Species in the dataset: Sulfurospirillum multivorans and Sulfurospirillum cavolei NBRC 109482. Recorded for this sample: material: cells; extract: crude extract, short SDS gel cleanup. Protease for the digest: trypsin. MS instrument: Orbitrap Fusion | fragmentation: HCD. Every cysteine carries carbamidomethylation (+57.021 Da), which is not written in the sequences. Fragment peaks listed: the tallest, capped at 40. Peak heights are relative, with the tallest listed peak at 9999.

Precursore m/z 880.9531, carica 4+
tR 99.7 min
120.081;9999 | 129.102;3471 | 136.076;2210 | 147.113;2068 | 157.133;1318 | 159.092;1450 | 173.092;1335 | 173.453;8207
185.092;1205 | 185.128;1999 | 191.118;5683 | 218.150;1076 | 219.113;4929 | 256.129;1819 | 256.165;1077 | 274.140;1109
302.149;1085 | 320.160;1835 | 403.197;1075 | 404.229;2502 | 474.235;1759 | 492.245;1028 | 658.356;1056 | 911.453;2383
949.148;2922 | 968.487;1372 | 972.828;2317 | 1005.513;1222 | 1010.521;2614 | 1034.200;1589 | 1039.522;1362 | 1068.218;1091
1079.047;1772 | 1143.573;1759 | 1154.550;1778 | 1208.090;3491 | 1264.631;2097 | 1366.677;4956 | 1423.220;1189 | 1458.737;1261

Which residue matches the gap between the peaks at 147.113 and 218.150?
Between the peaks lies a gap of 71.037, matching alanine (A), for which the residue mass is 71.037.

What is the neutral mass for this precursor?
3519.783 Da; that is (m/z − 1.00728) times 4.

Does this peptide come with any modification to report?
No, none to report.

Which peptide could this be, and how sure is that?
FATTALALGFIEEFLEKEEVKDASGSYAVWAK, probability 0.99

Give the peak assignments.
120.08 immonium F, 191.12 a2, 1366.68 y24++, 219.11 b2, 1208.09 y21++, 129.10 y1-H2O, 949.15 y25+++, 1010.52 y27+++, 404.23 y3, 911.45 y24+++, 972.83 y26+++, 136.08 immonium Y, 1264.63 y22++, 147.11 y1, 185.13 AL internal, 320.16 b3, 256.13 ATT-H2O internal, 1154.55 y11, 1079.05 y19++, 474.24 b5-H2O, 1143.57 y20++, 1034.20 y28+++, 159.09 immonium W, 968.49 y9, 1039.52 y10, 173.09 AT internal, 157.13 AL-CO internal, 1458.74 y26++, 1005.51 y18++, 1423.22 y25++, 274.14 ATT internal, 302.15 b3-H2O, 256.17 ALA internal, 218.15 y2, 403.20 b4-H2O, 658.36 b7-H2O, 492.25 b5

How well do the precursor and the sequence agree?
By calculation the m/z is 880.9526, which means an error of +0.6 ppm.

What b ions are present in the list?
b2, b3 and b5.

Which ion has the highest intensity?
Assignment for m/z 120.081: immonium F, i.e. the immonium ion of phenylalanine.

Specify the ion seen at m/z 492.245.
At m/z 492.245 the ion is b5, which denotes the first 5 residues (FATTA), charge 1+.